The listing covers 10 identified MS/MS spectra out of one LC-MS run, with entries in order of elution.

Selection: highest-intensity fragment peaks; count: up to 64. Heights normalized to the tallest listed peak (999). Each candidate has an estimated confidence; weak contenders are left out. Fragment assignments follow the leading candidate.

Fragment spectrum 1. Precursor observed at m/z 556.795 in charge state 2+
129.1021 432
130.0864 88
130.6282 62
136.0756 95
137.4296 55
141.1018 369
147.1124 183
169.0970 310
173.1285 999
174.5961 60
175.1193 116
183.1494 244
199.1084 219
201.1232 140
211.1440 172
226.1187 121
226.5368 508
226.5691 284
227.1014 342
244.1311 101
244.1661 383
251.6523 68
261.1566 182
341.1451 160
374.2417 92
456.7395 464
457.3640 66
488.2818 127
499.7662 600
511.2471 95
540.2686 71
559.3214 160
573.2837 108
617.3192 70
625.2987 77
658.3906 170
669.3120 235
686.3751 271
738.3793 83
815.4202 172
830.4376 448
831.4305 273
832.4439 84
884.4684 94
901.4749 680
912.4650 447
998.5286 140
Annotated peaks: y1 at 147.1124, y2 at 244.1661, y5 at 573.2837, y6 at 686.3751, y7 at 815.4202, y8 at 912.4650, y8++ at 456.7395, b2 at 201.1232, y1-H2O at 129.1021, y1-NH3 at 130.0864, a2 at 173.1285, internal PELEA at 540.2686, internal PELEAE at 669.3120
Possible identities:
- TVPELEAEPK (firm)
Mods: none
Calculated monoisotopic mass: 1111.5761 Da
Apparently also in the isolation window: LPAGDVANLNK (2+, m/z 556.31): b2 at 211.1440, y2 at 261.1566, y3 at 374.2417, y4 at 488.2818, y5 at 559.3214, y6 at 658.3906, b8 at 738.3793, y8 at 830.4376, y9 at 901.4749, y10 at 998.5286

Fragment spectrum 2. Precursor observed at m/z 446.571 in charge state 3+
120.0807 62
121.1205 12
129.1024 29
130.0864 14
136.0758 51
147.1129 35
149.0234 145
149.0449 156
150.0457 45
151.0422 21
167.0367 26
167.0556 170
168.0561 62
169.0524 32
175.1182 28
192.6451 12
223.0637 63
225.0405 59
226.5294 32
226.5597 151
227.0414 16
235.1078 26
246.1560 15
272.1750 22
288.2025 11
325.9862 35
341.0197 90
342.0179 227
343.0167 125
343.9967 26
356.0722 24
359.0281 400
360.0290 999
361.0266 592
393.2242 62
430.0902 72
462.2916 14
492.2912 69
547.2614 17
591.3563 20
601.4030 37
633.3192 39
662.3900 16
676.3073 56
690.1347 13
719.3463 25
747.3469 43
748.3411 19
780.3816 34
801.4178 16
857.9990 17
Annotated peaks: y1 at 175.1182, y2 at 246.1560, y3 at 393.2242, y4 at 492.2912, y5 at 591.3563, y6 at 662.3900, b5 at 547.2614, b6 at 676.3073, b7 at 747.3469, a7 at 719.3463, F immonium at 120.0807
Possible identities:
- RFGEGEAVVFAR (good)
Mods: none
Calculated monoisotopic mass: 1336.6888 Da

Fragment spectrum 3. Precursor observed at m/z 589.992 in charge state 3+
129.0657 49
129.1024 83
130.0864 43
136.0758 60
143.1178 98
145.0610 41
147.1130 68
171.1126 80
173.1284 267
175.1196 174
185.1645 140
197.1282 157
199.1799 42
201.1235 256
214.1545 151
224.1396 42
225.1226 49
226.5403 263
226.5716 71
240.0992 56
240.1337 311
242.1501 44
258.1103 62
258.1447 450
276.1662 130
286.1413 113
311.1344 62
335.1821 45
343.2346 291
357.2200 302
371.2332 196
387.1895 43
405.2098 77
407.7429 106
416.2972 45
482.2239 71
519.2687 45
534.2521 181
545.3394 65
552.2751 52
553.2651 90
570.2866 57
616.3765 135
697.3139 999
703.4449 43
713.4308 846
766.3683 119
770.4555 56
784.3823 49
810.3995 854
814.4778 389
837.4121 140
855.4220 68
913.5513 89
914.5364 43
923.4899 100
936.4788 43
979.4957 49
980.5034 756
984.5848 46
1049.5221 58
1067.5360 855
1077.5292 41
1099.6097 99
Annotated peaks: y1 at 175.1196, y3 at 416.2972, y4 at 545.3394, y5 at 616.3765, y6 at 713.4308, y6++ at 357.2200, y7 at 814.4778, y7++ at 407.7429, y8 at 913.5513, y9 at 984.5848, y10 at 1099.6097, b2 at 242.1501, b5 at 570.2866, b7 at 784.3823, b8 at 855.4220, b2-H2O at 224.1396, b2-NH3 at 225.1226, b4-NH3 at 482.2239, b5-H2O at 552.2751, b5-NH3 at 553.2651, b7-H2O at 766.3683, b8-H2O at 837.4121, b9-H2O at 936.4788, a2 at 214.1545, internal AVD at 286.1413, internal DAVT at 387.1895
Possible identities:
- QLEQAVDAVTPAEIKR (firm)
Mods: none
Calculated monoisotopic mass: 1766.9527 Da
Apparently also in the isolation window: ISGLIYEETR (2+, m/z 590.81): b2 at 201.1235, b3 at 258.1447, y2 at 276.1662, y3 at 405.2098, y4 at 534.2521, y5 at 697.3139, y6 at 810.3995, y7 at 923.4899, y8 at 980.5034, y9 at 1067.5360

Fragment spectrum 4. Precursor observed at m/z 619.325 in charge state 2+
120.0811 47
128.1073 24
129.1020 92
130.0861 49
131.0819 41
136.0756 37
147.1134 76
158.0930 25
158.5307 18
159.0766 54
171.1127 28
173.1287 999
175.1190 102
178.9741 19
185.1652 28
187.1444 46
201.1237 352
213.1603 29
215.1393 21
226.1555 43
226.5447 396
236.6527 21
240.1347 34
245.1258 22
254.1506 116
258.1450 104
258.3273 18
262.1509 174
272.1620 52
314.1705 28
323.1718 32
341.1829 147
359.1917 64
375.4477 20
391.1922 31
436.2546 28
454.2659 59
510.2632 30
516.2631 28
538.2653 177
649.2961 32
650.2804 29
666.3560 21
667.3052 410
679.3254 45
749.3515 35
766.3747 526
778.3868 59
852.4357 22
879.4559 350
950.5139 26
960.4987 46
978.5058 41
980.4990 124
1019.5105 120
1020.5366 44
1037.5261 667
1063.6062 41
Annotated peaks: y1 at 175.1190, y2 at 262.1509, y3 at 391.1922, y4 at 538.2653, y5 at 667.3052, y6 at 766.3747, y7 at 879.4559, y8 at 980.4990, y9 at 1037.5261, b2 at 201.1237, b3 at 258.1450, b4 at 359.1917, y1-NH3 at 158.0930, y2-NH3 at 245.1258, y5-H2O at 649.2961, y5-NH3 at 650.2804, y6-NH3 at 749.3515, y9-H2O at 1019.5105, y9-H2O++ at 510.2632, b3-H2O at 240.1347, b4-H2O at 341.1829, b5-H2O at 454.2659, a2 at 173.1287, internal GT-CO at 131.0819, internal GT at 159.0766, internal LG at 171.1127, internal LV-CO at 185.1652, internal TL-CO at 187.1444, internal LV at 213.1603, internal TL at 215.1393, internal LGT-H2O at 254.1506, internal LGT at 272.1620, F immonium at 120.0811
Possible identities:
- SLGTLVEFESR (firm)
Mods: none
Calculated monoisotopic mass: 1236.6350 Da

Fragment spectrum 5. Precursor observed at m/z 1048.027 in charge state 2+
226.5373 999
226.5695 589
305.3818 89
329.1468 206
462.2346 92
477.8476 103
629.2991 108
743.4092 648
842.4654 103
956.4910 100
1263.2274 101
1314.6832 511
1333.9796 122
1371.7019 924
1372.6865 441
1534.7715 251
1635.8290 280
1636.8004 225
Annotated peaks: y7 at 743.4092, y8 at 842.4654, y12 at 1314.6832, y13 at 1371.7019, y14 at 1534.7715, y15 at 1635.8290, b4-H2O at 329.1468
Possible identities:
- SGTTITYGPFNNVPVTAEAR (good)
Mods: none
Calculated monoisotopic mass: 2094.0382 Da

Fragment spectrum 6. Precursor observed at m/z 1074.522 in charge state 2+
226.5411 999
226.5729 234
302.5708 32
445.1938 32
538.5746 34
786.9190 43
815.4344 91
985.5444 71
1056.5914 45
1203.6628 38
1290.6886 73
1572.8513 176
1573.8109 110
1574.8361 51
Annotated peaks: y8 at 815.4344, y10 at 985.5444, y11 at 1056.5914, y12 at 1203.6628, y13 at 1290.6886, y17 at 1572.8513, y17++ at 786.9190
Possible identities:
- MSLEDPGGASFAGIGGLGEQVR (good)
Mods: none
Calculated monoisotopic mass: 2147.0317 Da

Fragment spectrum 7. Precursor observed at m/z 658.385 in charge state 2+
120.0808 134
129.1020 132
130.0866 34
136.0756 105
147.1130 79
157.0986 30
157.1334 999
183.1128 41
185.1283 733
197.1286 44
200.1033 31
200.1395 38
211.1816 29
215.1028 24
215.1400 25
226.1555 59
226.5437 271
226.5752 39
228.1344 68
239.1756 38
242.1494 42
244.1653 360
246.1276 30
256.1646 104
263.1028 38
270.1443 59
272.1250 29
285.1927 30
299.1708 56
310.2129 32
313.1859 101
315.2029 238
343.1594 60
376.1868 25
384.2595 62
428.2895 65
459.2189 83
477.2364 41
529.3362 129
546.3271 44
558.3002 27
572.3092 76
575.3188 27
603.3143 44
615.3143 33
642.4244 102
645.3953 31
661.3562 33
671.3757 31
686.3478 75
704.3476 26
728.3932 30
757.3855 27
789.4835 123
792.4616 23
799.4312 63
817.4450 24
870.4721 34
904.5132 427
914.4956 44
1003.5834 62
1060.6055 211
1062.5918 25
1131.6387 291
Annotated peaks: y1 at 147.1130, y2 at 244.1653, y3 at 315.2029, y4 at 428.2895, y5 at 529.3362, y6 at 642.4244, y7 at 789.4835, y8 at 904.5132, y9 at 1003.5834, y10 at 1060.6055, y11 at 1131.6387, b2 at 185.1283, b3 at 256.1646, b4 at 313.1859, y1-H2O at 129.1020, y1-NH3 at 130.0866, y2-H2O at 226.1555, b9-H2O at 870.4721, a2 at 157.1334, a4 at 285.1927, internal GV at 157.0986, internal LT-H2O at 197.1286, internal VD at 215.1028, internal LT at 215.1400, internal AGV at 228.1344, internal LAG at 242.1494, internal DF at 263.1028, internal GVD at 272.1250, internal AGVD at 343.1594, internal DFL at 376.1868, internal DFLT at 477.2364, F immonium at 120.0808
Possible identities:
- ALAGVDFLTIAPK (firm)
Mods: none
Calculated monoisotopic mass: 1314.7547 Da

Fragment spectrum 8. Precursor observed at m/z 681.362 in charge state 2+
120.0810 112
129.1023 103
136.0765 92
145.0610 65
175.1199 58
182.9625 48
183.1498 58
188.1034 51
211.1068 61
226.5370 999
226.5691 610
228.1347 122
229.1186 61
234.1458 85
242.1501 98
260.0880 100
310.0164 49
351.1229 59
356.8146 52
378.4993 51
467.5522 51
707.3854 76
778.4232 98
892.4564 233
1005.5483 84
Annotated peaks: y1 at 175.1199, y6 at 707.3854, y7 at 778.4232, y9 at 1005.5483, b2 at 229.1186, b2-H2O at 211.1068, F immonium at 120.0810
Possible identities:
- (ac)-SVQLNAALFNSR (firm)
Mods: acetylation on the N-terminus
Calculated monoisotopic mass: 1360.7099 Da

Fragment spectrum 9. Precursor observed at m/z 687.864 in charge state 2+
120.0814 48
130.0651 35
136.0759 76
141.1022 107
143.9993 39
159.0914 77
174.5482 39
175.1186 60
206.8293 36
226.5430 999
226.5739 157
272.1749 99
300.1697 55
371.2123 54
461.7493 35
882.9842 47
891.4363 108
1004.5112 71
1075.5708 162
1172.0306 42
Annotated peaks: y1 at 175.1186, y7 at 891.4363, y8 at 1004.5112, y9 at 1075.5708, b2 at 300.1697, b3 at 371.2123, a2 at 272.1749, W immonium at 159.0914
Possible identities:
- LWALSC(cam)LIQDR (good)
Mods: carbamidomethylation on C6
Calculated monoisotopic mass: 1373.7126 Da

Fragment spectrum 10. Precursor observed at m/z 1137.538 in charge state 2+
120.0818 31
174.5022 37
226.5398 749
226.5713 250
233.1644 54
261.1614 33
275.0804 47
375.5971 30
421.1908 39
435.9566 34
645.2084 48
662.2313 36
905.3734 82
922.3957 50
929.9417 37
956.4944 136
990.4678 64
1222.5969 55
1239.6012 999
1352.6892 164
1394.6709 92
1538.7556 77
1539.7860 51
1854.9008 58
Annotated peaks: y8 at 956.4944, y11 at 1239.6012, y12 at 1352.6892, y13 at 1538.7556, b2 at 261.1614, b3 at 421.1908, b8 at 922.3957, y11-NH3 at 1222.5969, b8-NH3 at 905.3734, a2 at 233.1644, internal C(cam)GG at 275.0804, F immonium at 120.0818
Possible identities:
- IFC(cam)GGSNWIPADSFLTTMTR (good)
Mods: carbamidomethylation on C3
Calculated monoisotopic mass: 2273.0609 Da

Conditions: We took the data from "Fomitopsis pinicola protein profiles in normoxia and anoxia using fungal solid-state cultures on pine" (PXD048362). The sample was obtained from Fomitopsis pinicola. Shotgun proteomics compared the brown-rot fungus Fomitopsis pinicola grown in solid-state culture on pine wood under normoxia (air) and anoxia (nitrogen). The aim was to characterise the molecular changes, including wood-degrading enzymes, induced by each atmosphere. For digestion, trypsin was used. For these measurements the instrument was Orbitrap Exploris 480.